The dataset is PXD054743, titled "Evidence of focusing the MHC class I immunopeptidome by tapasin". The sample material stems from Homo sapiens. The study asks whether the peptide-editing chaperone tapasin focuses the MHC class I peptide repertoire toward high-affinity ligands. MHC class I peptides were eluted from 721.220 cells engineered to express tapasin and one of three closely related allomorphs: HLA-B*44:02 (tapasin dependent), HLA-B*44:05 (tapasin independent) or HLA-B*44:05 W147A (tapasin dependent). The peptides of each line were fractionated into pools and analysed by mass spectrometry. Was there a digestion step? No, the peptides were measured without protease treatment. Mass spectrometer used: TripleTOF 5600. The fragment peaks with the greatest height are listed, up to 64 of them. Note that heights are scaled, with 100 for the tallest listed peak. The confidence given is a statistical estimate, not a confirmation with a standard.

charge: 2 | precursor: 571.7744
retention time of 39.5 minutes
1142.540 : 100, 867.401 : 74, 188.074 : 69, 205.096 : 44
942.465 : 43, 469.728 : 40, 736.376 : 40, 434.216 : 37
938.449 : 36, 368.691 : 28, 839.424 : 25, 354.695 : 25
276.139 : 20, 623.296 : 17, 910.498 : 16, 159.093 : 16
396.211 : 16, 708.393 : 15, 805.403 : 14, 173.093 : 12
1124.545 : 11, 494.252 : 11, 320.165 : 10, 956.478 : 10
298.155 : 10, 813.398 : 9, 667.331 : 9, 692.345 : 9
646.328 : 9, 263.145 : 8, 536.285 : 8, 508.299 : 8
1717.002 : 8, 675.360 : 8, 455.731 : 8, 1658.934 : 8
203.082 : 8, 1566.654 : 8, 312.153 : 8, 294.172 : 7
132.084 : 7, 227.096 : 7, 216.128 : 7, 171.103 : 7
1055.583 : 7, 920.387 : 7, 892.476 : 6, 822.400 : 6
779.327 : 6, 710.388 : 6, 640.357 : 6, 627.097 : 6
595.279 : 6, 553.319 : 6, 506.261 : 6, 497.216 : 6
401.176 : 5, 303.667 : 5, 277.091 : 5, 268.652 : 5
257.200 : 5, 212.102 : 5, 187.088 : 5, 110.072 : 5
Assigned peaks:
- y1, 205.096
- y2, 276.139
- y6, 805.403
- y7, 942.465
- b4, 494.252
- b5, 623.296
- b5++, 312.153
- b6, 736.376
- b6++, 368.691
- b7, 867.401
- b7++, 434.216
- b8, 938.449
- b8++, 469.728
- y1-H2O, 187.088
- a2, 173.093
- a7, 839.424
- p, 1142.540
- imm H, 110.072
- imm W, 159.093
Suggested sequence: AEHRELMAW, probability 99%
Modifications: none
Monoisotopic mass: 1141.5339 Da
Precursor error: +0.3 ppm
Share of listed intensity explained: 57%
Bonds covered: 7 of 8
Protein match: Small ribosomal subunit protein mS26 (MRPS26, Q9BYN8)
Order taken from the database: A1-E2